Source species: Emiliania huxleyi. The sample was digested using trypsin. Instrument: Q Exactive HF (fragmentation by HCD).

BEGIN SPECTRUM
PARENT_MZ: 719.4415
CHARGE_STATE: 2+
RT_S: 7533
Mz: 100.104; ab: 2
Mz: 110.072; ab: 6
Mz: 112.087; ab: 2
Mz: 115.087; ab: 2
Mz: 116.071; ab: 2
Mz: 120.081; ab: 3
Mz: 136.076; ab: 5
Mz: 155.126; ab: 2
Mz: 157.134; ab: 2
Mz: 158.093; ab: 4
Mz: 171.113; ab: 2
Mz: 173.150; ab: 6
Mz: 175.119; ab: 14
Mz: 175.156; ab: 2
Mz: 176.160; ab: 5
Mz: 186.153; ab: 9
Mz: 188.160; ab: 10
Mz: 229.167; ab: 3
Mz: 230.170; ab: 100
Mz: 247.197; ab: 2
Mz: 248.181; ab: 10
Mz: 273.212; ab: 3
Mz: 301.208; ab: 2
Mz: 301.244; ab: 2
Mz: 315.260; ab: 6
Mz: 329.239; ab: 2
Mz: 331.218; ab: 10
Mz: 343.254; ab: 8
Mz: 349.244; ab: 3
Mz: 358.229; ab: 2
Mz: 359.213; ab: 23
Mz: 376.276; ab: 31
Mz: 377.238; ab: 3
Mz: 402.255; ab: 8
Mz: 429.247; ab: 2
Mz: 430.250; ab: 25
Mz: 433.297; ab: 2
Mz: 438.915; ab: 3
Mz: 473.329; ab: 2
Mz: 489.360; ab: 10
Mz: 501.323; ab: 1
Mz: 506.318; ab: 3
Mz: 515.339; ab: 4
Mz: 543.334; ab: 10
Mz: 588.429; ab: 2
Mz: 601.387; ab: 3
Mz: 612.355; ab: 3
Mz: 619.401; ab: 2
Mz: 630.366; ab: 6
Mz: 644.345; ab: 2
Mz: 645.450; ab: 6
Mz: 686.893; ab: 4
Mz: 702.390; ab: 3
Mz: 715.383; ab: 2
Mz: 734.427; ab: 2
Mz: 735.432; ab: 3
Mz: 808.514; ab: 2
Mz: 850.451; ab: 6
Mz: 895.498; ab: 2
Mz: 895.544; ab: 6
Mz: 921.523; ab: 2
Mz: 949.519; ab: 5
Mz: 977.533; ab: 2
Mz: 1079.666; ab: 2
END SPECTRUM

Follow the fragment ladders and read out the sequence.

The precursor is at m/z 719.4415, its charge is 2+, and its neutral mass is 1436.868 Da.

y ladder (C-terminus first), start = water + proton (19.018):
y1 376.276: +357.258 = K(+229.16)
y2 489.360: +113.084 = L/I
y3 588.429: +99.069 = V
y4 645.450: +57.021 = G
y5 808.514: +163.064 = Y
y6 895.544: +87.030 = S
y8 1079.666: +184.122 = a gap that could be A + L/I
Interval from the last y ion to the full peptide (MH+): 358.21 = E with the terminal +229.16

b ions, from the N-terminus, starting at a proton (1.007):
b1 359.213: +358.206 = E with the terminal +229.16
b2 430.250: +71.037 = A
b3 543.334: +113.084 = L/I
b4 630.366: +87.032 = S
b6 850.451: +220.085 = a gap that could be G + Y
b7 949.519: +99.068 = V
Taking water and the last b ion from MH+ leaves 470.35 = a gap that could be K(+229.16) + L/I

The matched peptide is [TMT6plex]-EAISYGVIK[TMT6plex], calculated mass 1436.864 Da. The mass differences alone cannot distinguish L from I.

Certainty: 99%
Annotation: 376.28: y1+ | 489.36: y2+ | 588.43: y3+ | 645.45: y4+ | 808.51: y5+ | 895.54: y6+ | 1079.67: y8+ | 359.21: b1+ | 430.25: b2+ | 543.33: b3+ | 630.37: b4+ | 850.45: b6+ | 949.52: b7+ | 612.36: b4-H2O+ | 331.22: a1+ | 402.26: a2+ | 515.34: a3+ | 921.52: a7+ | 136.08: imm. Y | 230.17: intact tag